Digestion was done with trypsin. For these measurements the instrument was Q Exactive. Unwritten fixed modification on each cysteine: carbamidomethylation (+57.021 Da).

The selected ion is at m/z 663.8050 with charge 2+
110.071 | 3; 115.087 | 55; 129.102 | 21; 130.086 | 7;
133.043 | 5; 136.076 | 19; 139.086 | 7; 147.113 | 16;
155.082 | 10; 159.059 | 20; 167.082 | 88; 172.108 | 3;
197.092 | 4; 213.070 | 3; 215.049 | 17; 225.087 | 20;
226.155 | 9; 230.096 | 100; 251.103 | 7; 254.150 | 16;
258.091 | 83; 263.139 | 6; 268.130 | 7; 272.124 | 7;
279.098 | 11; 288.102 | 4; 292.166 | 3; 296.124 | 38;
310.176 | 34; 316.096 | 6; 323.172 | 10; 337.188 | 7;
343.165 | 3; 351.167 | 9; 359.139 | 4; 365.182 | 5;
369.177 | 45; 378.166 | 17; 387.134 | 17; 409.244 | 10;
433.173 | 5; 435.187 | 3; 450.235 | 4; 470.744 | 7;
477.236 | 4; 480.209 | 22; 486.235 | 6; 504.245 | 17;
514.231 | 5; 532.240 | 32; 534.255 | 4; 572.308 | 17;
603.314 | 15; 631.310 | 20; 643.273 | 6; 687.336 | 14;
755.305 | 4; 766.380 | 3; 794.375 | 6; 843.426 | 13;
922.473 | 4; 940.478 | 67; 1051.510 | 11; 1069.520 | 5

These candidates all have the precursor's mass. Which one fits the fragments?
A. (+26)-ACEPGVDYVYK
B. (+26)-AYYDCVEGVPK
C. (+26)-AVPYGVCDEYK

(+26)-ACEPGVDYVYK, labeled A.

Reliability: very likely
Labelled peaks:
147.11  y1+
310.18  y2+
409.24  y3+
572.31  y4+
687.34  y5+
843.43  y7+
940.48  y8+
470.74  y8++
1069.52  y9+
258.09  b2+
387.13  b3+
755.31  b7+
129.10  y1-H2O+
130.09  y1-NH3+
292.17  y2-H2O+
922.47  y8-H2O+
1051.51  y9-H2O+
230.10  a2+
359.14  a3+
155.08  internal-PG
251.10  internal-DY-CO
254.15  internal-PGV
263.14  internal-YV
272.12  internal-GVD
279.10  internal-DY
369.18  internal-PGVD
378.17  internal-VDY
435.19  internal-GVDY
477.24  internal-VDYV
532.24  internal-PGVDY
631.31  internal-PGVDYV
133.04  C(cam) immonium
136.08  Y immonium